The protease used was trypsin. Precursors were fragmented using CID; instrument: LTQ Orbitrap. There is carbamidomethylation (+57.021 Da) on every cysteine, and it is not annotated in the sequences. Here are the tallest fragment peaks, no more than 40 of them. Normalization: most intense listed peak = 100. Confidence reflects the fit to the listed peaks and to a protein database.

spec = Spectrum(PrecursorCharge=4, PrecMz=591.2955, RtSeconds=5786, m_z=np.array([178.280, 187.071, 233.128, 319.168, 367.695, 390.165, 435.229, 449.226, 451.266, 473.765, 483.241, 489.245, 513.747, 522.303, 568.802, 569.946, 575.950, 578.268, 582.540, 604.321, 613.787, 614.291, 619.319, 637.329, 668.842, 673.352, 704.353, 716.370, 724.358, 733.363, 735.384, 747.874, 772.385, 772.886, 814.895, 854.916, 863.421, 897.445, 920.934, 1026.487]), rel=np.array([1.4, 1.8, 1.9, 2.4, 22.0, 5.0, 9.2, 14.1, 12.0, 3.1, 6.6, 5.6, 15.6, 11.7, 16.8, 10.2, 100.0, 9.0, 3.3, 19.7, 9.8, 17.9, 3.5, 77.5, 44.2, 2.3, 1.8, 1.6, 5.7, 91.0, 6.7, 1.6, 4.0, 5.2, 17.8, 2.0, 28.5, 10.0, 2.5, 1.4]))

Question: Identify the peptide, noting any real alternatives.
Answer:
#1 HTLVADPYEEAW[Trp->Kynurenin]NQM[Oxidation]LLRR | probable, 90%

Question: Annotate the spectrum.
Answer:
m/z 473.765: y7++
m/z 568.802: y8++ +W[Trp->Kynurenin]
m/z 604.321: y9++ +A
m/z 668.842: y10++ +E
m/z 733.363: y11++ +E
m/z 489.245: y11+++
m/z 814.895: y12++ +Y
m/z 863.421: y13++ +P
m/z 575.950: y13+++
m/z 920.934: y14++ +D
m/z 614.291: y14+++
m/z 451.266: b4
m/z 522.303: b5 +A
m/z 637.329: b6 +D
m/z 319.168: b6++
m/z 367.695: b7++ +P
m/z 897.445: b8 +Y
m/z 449.226: b8++
m/z 1026.487: b9 +E
m/z 513.747: b9++
m/z 578.268: b10++ +E
m/z 613.787: b11++ +A
m/z 724.358: y11-H2O++
m/z 619.319: b6-H2O
m/z 716.370: b7-H2O
m/z 187.071: internal AD
m/z 390.165: internal PYE

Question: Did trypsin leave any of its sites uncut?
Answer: 1 missed: after R18.